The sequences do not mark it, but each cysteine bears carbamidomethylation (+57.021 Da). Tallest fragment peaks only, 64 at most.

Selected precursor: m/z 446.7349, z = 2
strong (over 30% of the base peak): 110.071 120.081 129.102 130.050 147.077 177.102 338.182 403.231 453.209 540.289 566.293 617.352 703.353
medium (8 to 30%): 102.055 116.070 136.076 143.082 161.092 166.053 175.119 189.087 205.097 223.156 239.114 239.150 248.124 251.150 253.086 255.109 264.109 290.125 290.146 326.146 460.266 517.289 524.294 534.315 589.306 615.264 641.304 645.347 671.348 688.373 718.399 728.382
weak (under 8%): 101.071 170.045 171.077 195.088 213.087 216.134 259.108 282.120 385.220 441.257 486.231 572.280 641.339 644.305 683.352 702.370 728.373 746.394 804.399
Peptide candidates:
1) GFVRGQTQ [high]
Modifications: none | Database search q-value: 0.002 | Species: Caenorhabditis elegans | Neutral mass: 891.455 Da
Assignments: 147.077 y1, 248.124 y2, 589.306 y5, 688.373 y6, 205.097 b2, 460.266 b4, 517.289 b5, 645.347 b6, 746.394 b7, 130.050 y1-NH3, 572.280 y5-NH3, 671.348 y6-NH3, 728.382 b7-H2O, 177.102 a2, 617.352 a6, 718.399 a7, 441.257 VRGQ internal, 101.071 Q immonium, 120.081 F immonium

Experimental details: The sample analysed here came from Caenorhabditis elegans. Sample details: strain: syp-4::ha(ie29); gfp::cosa-1(meIs8); genotype: HA-tagged SYP-4, GFP-tagged COSA-1; material: meiotic nuclei from germline; time: young adult (48 hours after L1); medium: peptone-enriched nematode growth medium with E. coli OP50; treatment: bait: anti-HA antibody (SYP-4::HA); extract: anti-HA immunoprecipitation, in-gel digestion. Enzyme used for proteolysis: chymotrypsin.